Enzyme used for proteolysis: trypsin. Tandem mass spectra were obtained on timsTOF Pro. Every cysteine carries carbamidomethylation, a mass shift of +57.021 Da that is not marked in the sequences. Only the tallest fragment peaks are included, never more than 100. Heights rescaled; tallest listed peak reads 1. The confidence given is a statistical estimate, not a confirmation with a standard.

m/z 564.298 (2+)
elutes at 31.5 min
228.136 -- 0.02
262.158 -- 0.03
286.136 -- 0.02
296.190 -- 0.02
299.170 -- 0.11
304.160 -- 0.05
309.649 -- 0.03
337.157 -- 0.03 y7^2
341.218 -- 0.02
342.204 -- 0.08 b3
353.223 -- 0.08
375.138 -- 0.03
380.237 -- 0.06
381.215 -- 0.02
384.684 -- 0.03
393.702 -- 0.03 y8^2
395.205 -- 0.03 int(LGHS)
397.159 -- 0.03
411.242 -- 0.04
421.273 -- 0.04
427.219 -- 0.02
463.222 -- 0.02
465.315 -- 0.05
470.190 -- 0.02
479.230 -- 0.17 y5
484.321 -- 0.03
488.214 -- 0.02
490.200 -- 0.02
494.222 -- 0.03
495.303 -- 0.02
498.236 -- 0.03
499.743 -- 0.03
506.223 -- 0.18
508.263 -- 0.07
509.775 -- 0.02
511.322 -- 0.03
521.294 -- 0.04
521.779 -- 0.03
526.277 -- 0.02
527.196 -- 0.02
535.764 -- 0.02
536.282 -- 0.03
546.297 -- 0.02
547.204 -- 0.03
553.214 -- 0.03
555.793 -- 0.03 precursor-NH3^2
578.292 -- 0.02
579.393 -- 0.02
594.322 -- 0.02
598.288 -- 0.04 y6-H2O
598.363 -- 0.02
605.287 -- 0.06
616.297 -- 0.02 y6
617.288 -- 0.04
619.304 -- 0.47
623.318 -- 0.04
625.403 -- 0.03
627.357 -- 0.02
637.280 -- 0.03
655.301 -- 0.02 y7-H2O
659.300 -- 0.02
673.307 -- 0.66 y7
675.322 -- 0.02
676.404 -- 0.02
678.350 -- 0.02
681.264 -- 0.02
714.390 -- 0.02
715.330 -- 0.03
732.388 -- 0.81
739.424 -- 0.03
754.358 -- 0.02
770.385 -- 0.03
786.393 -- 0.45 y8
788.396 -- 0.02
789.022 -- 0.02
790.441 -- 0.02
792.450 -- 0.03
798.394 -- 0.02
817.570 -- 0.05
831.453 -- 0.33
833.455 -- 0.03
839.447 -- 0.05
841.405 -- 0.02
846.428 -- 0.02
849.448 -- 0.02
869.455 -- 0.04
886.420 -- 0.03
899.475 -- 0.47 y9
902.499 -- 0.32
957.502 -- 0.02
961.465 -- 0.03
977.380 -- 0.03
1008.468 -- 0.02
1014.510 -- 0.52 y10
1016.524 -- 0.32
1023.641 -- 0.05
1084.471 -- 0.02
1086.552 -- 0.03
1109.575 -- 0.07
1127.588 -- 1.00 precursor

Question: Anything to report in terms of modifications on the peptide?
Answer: None to report.

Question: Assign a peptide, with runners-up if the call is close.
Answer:
#1 IDILGHSMGGK (prob. 99%)

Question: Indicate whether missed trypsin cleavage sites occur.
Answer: No missed cleavages.